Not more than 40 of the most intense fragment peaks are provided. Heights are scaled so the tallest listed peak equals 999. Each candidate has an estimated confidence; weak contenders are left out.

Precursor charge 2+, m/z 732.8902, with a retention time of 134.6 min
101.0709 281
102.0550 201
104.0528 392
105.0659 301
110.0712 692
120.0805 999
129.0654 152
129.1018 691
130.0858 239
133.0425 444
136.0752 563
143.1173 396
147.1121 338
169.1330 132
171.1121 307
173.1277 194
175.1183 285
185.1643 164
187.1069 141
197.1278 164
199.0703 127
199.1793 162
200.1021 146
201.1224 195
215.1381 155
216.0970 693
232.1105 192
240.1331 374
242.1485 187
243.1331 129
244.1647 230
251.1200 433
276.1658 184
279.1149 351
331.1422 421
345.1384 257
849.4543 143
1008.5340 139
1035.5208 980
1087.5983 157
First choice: MFVLNELIQTEK
Confidence: strong, 90%
Modified residues: none; Formula: C66H109N15O20S; Monoisotopic mass: 1463.7694 Da; Matched intensity: 32%; Source protein: non-specific serine/threonine protein kinase (KALRN, A0A671Z3I1); Location: 1865-1876; Precursor neutral mass: 1463.766 Da
Annotated peaks:
101.0709 281 imm. Q
102.0550 201 imm. E
104.0528 392 imm. M
105.0659 301 n/a
110.0712 692 n/a
120.0805 999 imm. F
129.0654 152 n/a
129.1018 691 y(1)-18
130.0858 239 y(1)-17
133.0425 444 n/a
136.0752 563 n/a
143.1173 396 n/a
147.1121 338 y(1)
169.1330 132 n/a
171.1121 307 n/a
173.1277 194 n/a
175.1183 285 n/a
185.1643 164 n/a
187.1069 141 n/a
197.1278 164 n/a
199.0703 127 n/a
199.1793 162 n/a
200.1021 146 n/a
201.1224 195 n/a
215.1381 155 n/a
216.0970 693 n/a
232.1105 192 n/a
240.1331 374 n/a
242.1485 187 n/a
243.1331 129 n/a
244.1647 230 n/a
251.1200 433 a(2)
276.1658 184 n/a
279.1149 351 b(2)
331.1422 421 n/a
345.1384 257 n/a
849.4543 143 n/a
1008.5340 139 n/a
1035.5208 980 n/a
1087.5983 157 y(9)

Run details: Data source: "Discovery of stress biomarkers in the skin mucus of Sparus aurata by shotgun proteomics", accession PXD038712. This one is from Sparus aurata. Sample details: material: skin mucus; treatment: hypoxia. Enzyme: trypsin. The peptides were measured on Q Exactive.